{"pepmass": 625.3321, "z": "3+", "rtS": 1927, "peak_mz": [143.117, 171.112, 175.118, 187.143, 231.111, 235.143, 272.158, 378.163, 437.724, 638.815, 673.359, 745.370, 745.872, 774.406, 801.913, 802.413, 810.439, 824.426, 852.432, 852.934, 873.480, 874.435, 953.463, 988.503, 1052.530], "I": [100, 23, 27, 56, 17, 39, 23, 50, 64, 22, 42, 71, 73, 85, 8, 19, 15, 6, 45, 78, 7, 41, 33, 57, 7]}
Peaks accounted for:
ion	m/z
y1	175.12
y6	824.43
y7	953.46
y8	1052.53
y10²⁺	638.82
y12²⁺	745.37
y13²⁺	801.91
y14²⁺	852.43
b2	171.11
b3	272.16
a2	143.12
y12²⁺ isotope	745.87
y14²⁺ isotope	852.93
Suggested sequence: GITINVSHVEYQTEKR
Posterior probability: 99%
PTMs: none | Formula: C81H132N24O27 | Mass error: +2.7 ppm | Matched intensity: 51% | Backbone bonds with an ion: 8 of 15 | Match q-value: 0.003 | Measured neutral mass: 1872.974 Da | Residues whose order the peaks leave open: G1-I2, N5-V6, S7-H8, Y11-K15

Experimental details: Proteins were cut into peptides with trypsin. Spectra were acquired on Q Exactive.